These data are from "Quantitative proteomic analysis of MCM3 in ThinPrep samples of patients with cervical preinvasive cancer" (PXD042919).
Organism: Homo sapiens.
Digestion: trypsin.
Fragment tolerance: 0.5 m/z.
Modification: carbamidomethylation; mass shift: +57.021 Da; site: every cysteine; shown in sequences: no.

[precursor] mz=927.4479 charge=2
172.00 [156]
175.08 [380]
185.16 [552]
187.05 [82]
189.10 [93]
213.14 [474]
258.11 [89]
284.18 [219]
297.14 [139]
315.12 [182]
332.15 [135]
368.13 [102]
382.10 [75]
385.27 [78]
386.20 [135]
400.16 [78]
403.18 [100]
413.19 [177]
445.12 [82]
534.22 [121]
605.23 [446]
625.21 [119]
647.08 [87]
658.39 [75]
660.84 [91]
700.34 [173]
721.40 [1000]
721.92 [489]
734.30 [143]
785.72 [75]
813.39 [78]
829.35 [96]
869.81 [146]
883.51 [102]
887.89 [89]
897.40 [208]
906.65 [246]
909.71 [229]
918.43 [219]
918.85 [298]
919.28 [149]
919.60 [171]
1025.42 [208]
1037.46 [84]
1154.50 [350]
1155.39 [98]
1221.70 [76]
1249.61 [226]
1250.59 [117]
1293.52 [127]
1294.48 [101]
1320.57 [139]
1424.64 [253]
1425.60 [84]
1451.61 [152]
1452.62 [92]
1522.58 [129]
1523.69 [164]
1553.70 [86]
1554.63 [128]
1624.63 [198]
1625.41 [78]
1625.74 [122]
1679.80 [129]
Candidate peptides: {"VLAEMREQYEAMAE(+14.02)R(+14.02)": "90%"}
PTMs: methylation on E14 and methylation on R15
Chemical formula: C78H128N22O26S2
Monoisotopic mass: 1852.8812 Da
Precursor mass error: +0.1 ppm
Intensity explained: 64%
Protein match: Keratin, type I cytoskeletal 13 (KRT13, P13646)
Position in protein: 273-287
Observed mass: 1852.881 Da
Order not shown by the fragments: V1-L2, M5-R6
Labelled peaks:
y11^2 721.40
a2 185.16
b2 213.14
y5 605.23
y9 1154.50
y11-NH3 1424.64
b10 1249.61
b3 284.18
prec-H2O^2 918.43
y7 897.40
y8 1025.42
y13-NH3 1624.63
y2-NH3 315.12
b4 413.19
b6 700.34
y1-NH3 172.00
b12 1451.61
y6 734.30
b11 1320.57
y3-NH3 386.20
y2 332.15
b13 1522.58
y10-NH3 1293.52
y4 534.22
b10+i 1250.59
y10-NH3+i 1294.48
y3 403.18
y9+i 1155.39
b7 829.35
y1 189.10
b12+i 1452.62
b11^2 660.84
y12-NH3 1553.70
y11-NH3+i 1425.60
a10 1221.70
y12^2 785.72